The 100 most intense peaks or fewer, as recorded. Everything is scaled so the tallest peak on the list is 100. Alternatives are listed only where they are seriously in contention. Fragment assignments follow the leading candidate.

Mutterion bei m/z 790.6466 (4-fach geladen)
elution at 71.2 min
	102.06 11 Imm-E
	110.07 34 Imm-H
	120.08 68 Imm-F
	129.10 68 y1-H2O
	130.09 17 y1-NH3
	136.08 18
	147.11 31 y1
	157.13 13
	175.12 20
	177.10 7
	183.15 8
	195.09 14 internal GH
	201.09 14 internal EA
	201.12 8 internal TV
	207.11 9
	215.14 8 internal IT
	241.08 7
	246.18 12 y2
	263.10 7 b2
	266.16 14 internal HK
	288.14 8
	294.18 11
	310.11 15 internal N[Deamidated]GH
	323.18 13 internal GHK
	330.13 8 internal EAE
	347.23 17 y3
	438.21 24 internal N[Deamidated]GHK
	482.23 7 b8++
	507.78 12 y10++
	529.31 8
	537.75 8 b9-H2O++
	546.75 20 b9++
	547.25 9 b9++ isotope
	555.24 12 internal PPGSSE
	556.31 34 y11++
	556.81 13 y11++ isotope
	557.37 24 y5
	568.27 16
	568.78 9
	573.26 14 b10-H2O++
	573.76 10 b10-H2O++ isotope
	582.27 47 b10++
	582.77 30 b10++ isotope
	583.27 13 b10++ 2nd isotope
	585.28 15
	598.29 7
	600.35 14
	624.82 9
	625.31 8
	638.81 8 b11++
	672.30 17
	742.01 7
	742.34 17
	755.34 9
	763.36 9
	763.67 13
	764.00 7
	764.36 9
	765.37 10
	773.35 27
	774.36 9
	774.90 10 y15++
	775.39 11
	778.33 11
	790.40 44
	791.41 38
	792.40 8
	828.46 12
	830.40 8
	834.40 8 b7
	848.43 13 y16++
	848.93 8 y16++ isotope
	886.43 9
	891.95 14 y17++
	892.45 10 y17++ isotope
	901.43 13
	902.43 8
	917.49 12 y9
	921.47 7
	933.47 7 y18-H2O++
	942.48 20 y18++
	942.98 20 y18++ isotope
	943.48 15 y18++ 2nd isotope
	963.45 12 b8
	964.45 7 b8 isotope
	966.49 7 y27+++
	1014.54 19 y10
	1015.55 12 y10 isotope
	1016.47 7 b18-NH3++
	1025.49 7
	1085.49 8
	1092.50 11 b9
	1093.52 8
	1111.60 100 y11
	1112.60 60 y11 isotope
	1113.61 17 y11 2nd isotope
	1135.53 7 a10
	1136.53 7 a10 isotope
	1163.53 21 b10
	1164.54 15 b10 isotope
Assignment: FDKRSEAEEAITSFN[Deamidated]GHKPPGSSEPITVK (very high)
Mods: deamidation on N15
Monoisotopic mass: 3158.5520 Da
Intensity explained: 68%
Precursor neutral mass: 3158.557 Da

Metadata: Source species: Homo sapiens. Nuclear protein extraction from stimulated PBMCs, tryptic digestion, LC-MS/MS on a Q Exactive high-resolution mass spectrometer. Conditions of this sample: material: peripheral blood mononuclear cells; treatment: inflammatory stimulation; extract: nuclear proteins; method: Q Exactive LC-MS/MS. Cleaved with trypsin. Tandem mass spectra were obtained by HCD.